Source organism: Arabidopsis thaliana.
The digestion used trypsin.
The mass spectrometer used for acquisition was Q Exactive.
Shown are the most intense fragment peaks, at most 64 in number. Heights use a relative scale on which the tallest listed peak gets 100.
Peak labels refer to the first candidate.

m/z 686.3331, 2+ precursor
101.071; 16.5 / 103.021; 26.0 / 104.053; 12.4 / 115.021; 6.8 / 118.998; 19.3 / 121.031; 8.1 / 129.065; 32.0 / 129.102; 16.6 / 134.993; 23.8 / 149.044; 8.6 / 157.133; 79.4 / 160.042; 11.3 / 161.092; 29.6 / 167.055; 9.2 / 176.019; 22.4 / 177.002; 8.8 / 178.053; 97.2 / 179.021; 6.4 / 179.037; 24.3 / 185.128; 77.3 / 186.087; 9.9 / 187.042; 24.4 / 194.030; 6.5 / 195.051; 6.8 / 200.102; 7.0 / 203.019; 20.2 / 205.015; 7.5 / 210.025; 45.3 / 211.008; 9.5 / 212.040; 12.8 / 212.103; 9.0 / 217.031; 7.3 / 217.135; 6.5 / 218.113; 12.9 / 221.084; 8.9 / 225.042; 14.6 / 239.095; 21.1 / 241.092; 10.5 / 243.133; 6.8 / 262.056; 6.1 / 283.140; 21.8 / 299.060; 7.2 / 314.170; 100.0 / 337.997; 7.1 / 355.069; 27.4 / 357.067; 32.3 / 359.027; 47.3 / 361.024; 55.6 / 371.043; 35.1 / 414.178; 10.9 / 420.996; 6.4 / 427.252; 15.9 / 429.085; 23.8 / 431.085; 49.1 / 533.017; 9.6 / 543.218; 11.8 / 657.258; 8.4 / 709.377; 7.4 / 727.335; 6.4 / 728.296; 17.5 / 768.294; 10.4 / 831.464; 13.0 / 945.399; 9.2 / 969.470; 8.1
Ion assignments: 161.092 is y2 +AA | 218.113 is y3 +G | 945.399 is y10 | 185.128 is b2 +AI | 314.170 is b3 +E | 427.252 is b4 +L | 709.377 is b7 +PNA | 969.470 is b9 +ME | 200.102 is y3-H2O | 157.133 is a2 | 283.140 is internal-PNA | 414.178 is internal-PNAM | 543.218 is internal-PNAME | 104.053 is imm. M
Candidates:
- AIELPNAMENAGAA, high
Modified residues: none | Calculated monoisotopic mass: 1370.6500 Da | Precursor mass error: +1.2 ppm | Matched intensity: 30% | Bond coverage: 7 of 13 | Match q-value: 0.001 | Measured neutral mass: 1370.652 Da | Cleavage: one end was not made by the enzyme | Stretches of unproven order: A1-I2, P5-A7, M8-E9, N10-A11